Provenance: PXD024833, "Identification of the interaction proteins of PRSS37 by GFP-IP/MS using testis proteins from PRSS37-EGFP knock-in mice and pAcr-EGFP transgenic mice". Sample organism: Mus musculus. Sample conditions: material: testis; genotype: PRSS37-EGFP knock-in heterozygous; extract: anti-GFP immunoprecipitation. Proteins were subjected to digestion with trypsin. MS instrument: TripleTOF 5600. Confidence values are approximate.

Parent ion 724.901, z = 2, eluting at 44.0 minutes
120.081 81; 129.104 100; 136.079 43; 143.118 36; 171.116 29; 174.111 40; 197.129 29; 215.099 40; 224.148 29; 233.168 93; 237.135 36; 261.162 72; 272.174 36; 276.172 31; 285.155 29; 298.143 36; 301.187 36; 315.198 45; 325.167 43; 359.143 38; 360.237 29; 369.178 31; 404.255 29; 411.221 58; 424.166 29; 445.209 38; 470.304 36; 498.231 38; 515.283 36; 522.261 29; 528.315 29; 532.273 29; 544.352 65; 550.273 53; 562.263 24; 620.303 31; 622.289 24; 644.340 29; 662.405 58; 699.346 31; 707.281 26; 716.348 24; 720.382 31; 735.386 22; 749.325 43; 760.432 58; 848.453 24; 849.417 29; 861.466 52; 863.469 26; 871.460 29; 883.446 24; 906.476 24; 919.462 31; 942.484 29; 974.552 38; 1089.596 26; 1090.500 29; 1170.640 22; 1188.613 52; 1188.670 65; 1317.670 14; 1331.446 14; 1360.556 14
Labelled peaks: 120.08 -> immonium F | 129.10 -> y1-H2O | 233.17 -> a2 | 261.16 -> b2 | 360.24 -> b3 | 404.26 -> y3 | 515.28 -> y4-H2O | 644.34 -> y5-NH3 | 760.43 -> y6 | 861.47 -> y7 | 974.55 -> y8 | 1089.60 -> y9 | 1170.64 -> y10-H2O | 1188.67 -> y10
Leading candidate: FIVDLTVQEKEK (99%)
Modifications: none; Elemental formula: C66H109N15O21; Monoisotopic mass: 1447.7922 Da; Cleavages seen: 6 of 11; Protein: Eukaryotic translation elongation factor 1 epsilon-1 (Eef1e1, Q9D1M4); Residues: 127-138; Neutral mass: 1447.787 Da; Stretches of unproven order: F1-I2, V7-E9, K10-K12